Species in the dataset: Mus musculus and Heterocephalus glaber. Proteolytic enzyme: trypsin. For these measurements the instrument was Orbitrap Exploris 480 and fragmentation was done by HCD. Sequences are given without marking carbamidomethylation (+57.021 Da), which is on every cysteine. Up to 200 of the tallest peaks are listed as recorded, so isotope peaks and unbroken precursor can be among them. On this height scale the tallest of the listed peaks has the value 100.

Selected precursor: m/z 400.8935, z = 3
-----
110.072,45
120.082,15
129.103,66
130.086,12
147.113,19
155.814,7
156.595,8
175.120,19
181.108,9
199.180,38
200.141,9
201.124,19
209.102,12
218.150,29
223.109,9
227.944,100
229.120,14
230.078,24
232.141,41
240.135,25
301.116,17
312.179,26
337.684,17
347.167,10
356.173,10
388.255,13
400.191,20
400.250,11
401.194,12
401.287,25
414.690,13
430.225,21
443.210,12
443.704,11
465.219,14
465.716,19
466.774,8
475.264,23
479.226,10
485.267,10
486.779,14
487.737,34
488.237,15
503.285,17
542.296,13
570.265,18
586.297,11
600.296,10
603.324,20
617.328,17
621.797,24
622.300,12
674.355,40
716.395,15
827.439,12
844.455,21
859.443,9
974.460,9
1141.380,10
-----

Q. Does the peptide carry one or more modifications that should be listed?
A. No, there is none to report.

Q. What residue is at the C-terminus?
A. K, lysine.

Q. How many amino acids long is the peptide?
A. The peptide has 11 residues.

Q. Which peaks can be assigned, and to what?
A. 147.11 -> y1 +K | 218.15 -> y2 +A | 388.26 -> y4 +AV | 503.29 -> y5 +D | 617.33 -> y6 +N | 716.40 -> y7 +V | 844.46 -> y8 +Q | 486.78 -> y9++ +K | 229.12 -> b2 +VE | 129.10 -> y1-H2O | 130.09 -> y1-NH3 | 200.14 -> y2-H2O | 600.30 -> y6-NH3 | 542.30 -> y10-H2O++ | 201.12 -> a2 | 301.12 -> int(NDA)

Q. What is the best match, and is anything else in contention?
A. VEKQVNDAVAK 0.99
Apparently also in the isolation window: IIDGGAAQKDGR/3 at m/z 400.88, with 175.12 -> y1 | 232.14 -> y2 | 347.17 -> y3 | 475.26 -> y4 | 603.32 -> y5 | 674.36 -> y6 | 859.44 -> y9